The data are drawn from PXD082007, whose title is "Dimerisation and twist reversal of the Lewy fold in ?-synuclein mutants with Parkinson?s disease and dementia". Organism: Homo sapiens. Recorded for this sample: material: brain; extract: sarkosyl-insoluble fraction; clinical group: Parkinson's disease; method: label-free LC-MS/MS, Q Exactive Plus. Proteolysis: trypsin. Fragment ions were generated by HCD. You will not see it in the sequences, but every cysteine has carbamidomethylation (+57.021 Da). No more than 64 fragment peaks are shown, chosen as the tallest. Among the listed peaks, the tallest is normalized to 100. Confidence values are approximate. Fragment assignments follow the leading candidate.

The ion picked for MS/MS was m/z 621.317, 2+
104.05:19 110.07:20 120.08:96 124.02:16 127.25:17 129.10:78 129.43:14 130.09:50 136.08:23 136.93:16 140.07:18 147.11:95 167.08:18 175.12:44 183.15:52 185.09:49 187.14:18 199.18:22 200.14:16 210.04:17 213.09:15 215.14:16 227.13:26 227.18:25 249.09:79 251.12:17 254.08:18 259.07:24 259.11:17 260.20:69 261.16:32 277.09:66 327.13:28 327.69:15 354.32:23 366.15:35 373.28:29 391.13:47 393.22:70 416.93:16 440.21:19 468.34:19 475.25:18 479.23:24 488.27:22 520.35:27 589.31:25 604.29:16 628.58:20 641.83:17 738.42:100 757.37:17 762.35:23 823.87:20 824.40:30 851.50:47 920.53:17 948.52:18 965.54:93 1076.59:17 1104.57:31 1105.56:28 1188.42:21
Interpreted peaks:
y1 +K 147.11
y2 +I 260.20
y3 +L 373.28
y4 +F 520.35
y6 +SM 738.42
y7 +L 851.50
y8 +N 965.54
b2 +M[Oxidation]E 277.09
b3 +N 391.13
y1-H2O 129.10
y1-NH3 130.09
y8-NH3 948.52
b2-CH4SO 213.09
b2-H2O 259.07
b3-CH4SO 327.13
b4-CH4SO 440.21
a2 249.09
int. LI-CO 199.18
int. LI 227.18
int. FL 261.16
int. SMF 366.15
int. LSMF 479.23
immonium M 104.05
immonium F 120.08
Suggested sequence: M[Oxidation]ENLSMFLIK (confidence 99%)
Calculated mass: 1240.6196 Da
Share of listed intensity explained: 56%
Backbone bonds with an ion: 7 of 9
Protein's organism: Homo sapiens